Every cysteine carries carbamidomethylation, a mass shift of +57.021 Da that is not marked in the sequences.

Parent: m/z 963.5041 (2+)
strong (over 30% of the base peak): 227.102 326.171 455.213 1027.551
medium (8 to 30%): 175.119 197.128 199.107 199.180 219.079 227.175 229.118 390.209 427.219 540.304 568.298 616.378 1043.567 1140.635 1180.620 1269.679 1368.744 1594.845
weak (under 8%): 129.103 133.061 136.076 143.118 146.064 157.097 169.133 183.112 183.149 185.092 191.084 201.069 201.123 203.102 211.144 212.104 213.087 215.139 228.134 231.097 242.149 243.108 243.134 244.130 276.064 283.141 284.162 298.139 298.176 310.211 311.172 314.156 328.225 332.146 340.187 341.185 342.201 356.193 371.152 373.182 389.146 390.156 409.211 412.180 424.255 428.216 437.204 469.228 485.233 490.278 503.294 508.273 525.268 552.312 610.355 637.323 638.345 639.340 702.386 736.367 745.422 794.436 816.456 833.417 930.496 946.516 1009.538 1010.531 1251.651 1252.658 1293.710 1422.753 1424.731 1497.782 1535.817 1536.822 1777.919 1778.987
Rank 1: MSIPEVELPNAELISQR - 99%
Modifications: none; Monoisotopic mass: 1924.9928 Da; Protein: ATP-dependent RNA helicase DeaD (deaD, B4F2C5); Residues: 372-388; Order not shown by the fragments: M1-S2, S15-Q16
Fragment matches:
- y1, 175.119
- y3, 390.209
- y4, 503.294
- y5, 616.378
- y6, 745.422
- y7, 816.456
- y8, 930.496
- y9, 1027.551
- y10, 1140.635
- y11, 1269.679
- y12, 1368.744
- y13, 1497.782
- y14, 1594.845
- b2, 219.079
- y3-NH3, 373.182
- y9-H2O, 1009.538
- y9-NH3, 1010.531
- y11-NH3, 1252.658
- y16-NH3, 1777.919
- b2-H2O, 201.069
- b3-H2O, 314.156
- a2, 191.084
- int. PNA, 283.141
- int. SIP, 298.176
- int. PEV, 326.171
- int. IPE, 340.187
- int. VEL, 342.201
- int. PNAE, 412.180
- int. SIPE, 427.219
- int. NAEL, 428.216
- int. PEVE, 455.213
- int. PNAEL, 525.268
- int. PEVEL, 568.298
Further peaks fit a co-eluting peptide: IITETGVSPVINQIEIHPLMQQASLR, 3+, precursor 963.19. Ions: b2 227.175, b3 328.225, y6 702.386, y8 946.516, y9 1043.567, y10 1180.620, y11 1293.710, y12 1422.753

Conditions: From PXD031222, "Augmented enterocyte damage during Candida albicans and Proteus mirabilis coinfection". The study covers Candida albicans and Proteus mirabilis HI4320. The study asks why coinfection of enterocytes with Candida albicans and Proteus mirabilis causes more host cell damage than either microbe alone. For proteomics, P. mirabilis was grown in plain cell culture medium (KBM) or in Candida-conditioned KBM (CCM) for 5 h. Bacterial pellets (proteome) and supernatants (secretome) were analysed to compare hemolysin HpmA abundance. Experimental condition: strain: HI4320; medium: KBM cell culture medium; treatment: none (unconditioned medium); time: 5 h. Protein digestion was performed with trypsin. The instrument was Q Exactive HF.